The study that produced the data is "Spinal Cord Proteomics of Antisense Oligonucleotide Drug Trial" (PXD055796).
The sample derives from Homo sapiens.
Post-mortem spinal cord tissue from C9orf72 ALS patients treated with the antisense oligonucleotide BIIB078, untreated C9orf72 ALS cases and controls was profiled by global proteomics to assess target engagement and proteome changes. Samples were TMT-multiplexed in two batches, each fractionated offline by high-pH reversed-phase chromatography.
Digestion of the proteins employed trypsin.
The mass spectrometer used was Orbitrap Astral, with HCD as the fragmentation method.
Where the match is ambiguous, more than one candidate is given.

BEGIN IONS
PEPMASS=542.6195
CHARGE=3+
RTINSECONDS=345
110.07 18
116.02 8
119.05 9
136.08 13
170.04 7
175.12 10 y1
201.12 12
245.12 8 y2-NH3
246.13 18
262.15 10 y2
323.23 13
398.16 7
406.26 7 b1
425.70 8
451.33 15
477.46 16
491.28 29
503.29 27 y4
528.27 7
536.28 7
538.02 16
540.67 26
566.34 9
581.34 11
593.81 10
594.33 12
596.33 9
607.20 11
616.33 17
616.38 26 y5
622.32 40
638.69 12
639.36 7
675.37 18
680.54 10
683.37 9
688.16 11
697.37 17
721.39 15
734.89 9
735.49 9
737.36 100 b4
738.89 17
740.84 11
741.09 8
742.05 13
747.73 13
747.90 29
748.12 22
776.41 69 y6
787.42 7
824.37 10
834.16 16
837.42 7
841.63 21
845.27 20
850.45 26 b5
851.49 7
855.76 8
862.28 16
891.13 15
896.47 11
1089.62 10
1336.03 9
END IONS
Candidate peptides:
- (+304.21)-TSEDIC(+57.02)LQLSR: 0.99
Modifications: a TMTpro tag on the N-terminus and carbamidomethylation on C6 | Calculated monoisotopic mass: 1624.8415 Da | Mass error: -3.0 ppm | Explained intensity: 28% | Bond coverage: 7 of 10 | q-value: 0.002 | Protein: Motile sperm domain-containing protein 2 (MOSPD2, Q8NHP6) | Location: 466-476 | Neutral mass: 1624.837 Da | Order not fixed by the main ion series: S2-D4, Q8-L9